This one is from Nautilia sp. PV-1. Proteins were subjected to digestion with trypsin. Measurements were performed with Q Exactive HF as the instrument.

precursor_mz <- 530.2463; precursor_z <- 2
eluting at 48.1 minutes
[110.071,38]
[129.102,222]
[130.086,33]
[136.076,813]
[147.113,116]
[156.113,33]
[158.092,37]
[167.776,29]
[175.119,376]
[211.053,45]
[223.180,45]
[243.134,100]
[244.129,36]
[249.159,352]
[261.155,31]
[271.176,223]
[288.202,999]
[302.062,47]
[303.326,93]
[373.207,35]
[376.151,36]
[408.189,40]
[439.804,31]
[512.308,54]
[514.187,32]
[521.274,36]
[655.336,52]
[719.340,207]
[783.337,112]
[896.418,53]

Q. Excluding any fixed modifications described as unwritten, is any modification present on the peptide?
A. Yes. On the peptide: oxidation on M4 and oxidation on M6.

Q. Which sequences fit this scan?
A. YLDM[Oxidation]IM[Oxidation]NK 99%

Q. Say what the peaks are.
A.
136.076  Imm-Y
249.159  a2
129.102  y1-18
719.340  y6-64
147.113  y1
783.337  y6
896.418  y7
408.189  y3
521.274  y4
376.151  int LDM[Oxidation]
244.129  y2-17
130.086  y1-17
261.155  y2